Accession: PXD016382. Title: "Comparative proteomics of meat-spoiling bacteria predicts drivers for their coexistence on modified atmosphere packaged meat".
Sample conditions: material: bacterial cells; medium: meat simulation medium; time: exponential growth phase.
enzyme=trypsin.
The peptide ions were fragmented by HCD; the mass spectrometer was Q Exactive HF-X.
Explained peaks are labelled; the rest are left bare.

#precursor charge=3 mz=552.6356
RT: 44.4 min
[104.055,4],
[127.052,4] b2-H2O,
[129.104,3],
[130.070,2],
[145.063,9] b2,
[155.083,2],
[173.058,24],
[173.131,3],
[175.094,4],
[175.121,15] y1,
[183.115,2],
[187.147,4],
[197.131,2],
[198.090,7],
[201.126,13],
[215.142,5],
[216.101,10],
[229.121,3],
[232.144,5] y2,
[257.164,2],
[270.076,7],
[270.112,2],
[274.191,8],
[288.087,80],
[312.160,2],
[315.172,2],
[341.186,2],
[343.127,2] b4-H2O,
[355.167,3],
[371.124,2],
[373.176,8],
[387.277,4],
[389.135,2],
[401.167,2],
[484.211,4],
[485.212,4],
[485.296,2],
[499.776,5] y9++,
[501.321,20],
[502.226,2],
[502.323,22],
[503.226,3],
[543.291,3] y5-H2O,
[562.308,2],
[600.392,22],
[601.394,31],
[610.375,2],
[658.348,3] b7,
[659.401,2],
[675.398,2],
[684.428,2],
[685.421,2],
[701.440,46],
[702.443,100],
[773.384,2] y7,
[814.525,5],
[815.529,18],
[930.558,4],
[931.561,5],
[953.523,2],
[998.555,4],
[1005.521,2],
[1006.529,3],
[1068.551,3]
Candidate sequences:
1. SGDTIALPKDPTDLGR, 0.90
Mods: none; Chemical formula: C70H118N20O26; Mass error: +19.5 ppm; Share of listed intensity explained: 8%; Cleavages seen: 5 of 15; Neutral mass: 1654.885 Da; Order not shown by the fragments: S1-G2, D3-L7, P8-K9, D10-L14
Apparently also in the isolation window: DGDITVNIVR [z=2] - b2 173.058, y2 274.191, b3 288.087, y3 387.277, y4 501.321, y5 600.392, y6 701.440, y7 814.525